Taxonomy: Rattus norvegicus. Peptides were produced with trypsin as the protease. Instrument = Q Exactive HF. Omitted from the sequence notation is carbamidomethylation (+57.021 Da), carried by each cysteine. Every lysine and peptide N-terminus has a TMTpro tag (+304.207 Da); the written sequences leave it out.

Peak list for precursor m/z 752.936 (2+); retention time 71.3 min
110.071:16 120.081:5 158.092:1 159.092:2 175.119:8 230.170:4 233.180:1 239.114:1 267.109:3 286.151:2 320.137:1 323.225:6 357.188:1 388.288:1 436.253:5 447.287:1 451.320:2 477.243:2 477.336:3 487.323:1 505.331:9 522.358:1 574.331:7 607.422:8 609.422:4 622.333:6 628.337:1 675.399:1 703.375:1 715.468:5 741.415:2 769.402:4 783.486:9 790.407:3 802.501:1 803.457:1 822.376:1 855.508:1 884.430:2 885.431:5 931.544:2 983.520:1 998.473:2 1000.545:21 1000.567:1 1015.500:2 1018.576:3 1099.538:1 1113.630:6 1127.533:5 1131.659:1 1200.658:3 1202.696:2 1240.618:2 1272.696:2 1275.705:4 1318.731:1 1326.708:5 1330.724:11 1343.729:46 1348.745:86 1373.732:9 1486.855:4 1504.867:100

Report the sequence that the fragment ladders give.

Neutral precursor mass: 1503.857 Da, from m/z 752.936 at charge 2+.

The y-ion series, read from the C-terminus, with a start of 19.018 (water plus a proton):
y1 175.119: +156.101 = R
y 574.331: +399.212 = an open gap
y 703.375: +129.044 = E
y 790.407: +87.032 = S
y 1000.545: +210.138 = a gap (could be L/I + P, in either order)
y 1113.630: +113.085 = L/I
The gap from the last y ion to the whole peptide (MH+) is 391.23, which corresponds to S with the terminal +304.21

b fragments, read from the N-terminus, starting with one proton (1.007):
b2 505.331: +504.324 = a gap (could be L/I + S, or T + V, after taking off the terminal +304.21, in either order)
b4 715.468: +210.137 = a gap (could be L/I + P, in either order)
b5 802.501: +87.033 = S
b6 931.544: +129.043 = E
b7 1018.576: +87.032 = S
b8 1131.659: +113.083 = L/I
b9 1202.696: +71.037 = A
Subtract the last b ion from the whole peptide (MH+, less water): 284.16 = a gap (could be Q + R, in either order)

From b 1202.696, y 175.119 and the neutral mass: 128.06 = Q

Reading, N- to C-terminus: SL[210.137]SESLAQR (unresolved stretches are given as masses). Each L may be isoleucine.

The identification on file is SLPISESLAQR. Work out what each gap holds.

Gap 210.137 -> PI (210.137)
Total: 1503.858 Da calculated, 1503.857 Da from the precursor.

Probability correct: 99%
Peak assignments: 175.119 y1 | 574.331 y5 | 703.375 y6 | 790.407 y7 | 1000.545 y9 | 1113.630 y10 | 505.331 b2 | 715.468 b4 | 802.501 b5 | 931.544 b6 | 1018.576 b7 | 1131.659 b8 | 1202.696 b9 | 158.092 y1-NH3 | 286.151 y2-NH3 | 357.188 y3-NH3 | 983.520 y9-NH3 | 487.323 b2-H2O | 1000.567 b7-H2O | 477.336 a2 | 1504.867 p